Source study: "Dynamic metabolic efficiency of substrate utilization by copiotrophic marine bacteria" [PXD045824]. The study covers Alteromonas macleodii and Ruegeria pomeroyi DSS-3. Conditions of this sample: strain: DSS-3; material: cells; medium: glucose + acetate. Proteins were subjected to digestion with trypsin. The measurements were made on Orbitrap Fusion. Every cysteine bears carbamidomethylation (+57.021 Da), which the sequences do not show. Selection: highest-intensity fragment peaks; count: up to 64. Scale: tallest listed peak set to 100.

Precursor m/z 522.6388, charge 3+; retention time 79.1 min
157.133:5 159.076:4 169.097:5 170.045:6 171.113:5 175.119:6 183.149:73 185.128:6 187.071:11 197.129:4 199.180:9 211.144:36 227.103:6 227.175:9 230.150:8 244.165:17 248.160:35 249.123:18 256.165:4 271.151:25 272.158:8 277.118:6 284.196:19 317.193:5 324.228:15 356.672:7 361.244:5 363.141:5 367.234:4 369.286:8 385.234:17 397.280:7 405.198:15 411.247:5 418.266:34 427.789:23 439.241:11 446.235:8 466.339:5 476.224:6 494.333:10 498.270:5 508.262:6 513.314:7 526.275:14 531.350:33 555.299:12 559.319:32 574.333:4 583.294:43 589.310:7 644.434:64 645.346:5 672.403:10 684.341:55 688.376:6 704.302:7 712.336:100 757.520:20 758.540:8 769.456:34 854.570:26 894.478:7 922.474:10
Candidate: GGRPASGEPILLGITK - 99%
Formula: C69H120N20O21
Calculated mass: 1564.8937 Da
Mass error: +0.6 ppm
Intensity explained: 75%
From protein: DNA-directed RNA polymerase subunit beta' (rpoC, Q5LMQ6)
Residues: 1291-1306
Measured neutral mass: 1564.895 Da
Residues the ladder does not order: G1-R3, P4-A5, T15-K16
Annotated peaks:
ion	m/z
internal AS	159.076
internal PA	169.097
internal LG	171.113
internal PI-CO	183.149
internal GE	187.071
internal IL-CO	199.180
internal PI	211.144
internal EP	227.103
internal IL	227.175
y2-H2O	230.150
y2	248.160
b3	271.151
internal GIT	272.158
internal LLG	284.196
internal PIL	324.228
b8(2+)	356.672
y3	361.244
internal ILLG	397.280
b9(2+)	405.198
a5	411.247
y4	418.266
y8(2+)	427.789
b5	439.241
internal PILLG	494.333
b6-H2O	508.262
b6	526.275
y5	531.350
a7	555.299
b7	583.294
y6	644.434
a8	684.341
b8	712.336
y7	757.520
y8	854.570
a10	894.478
b10	922.474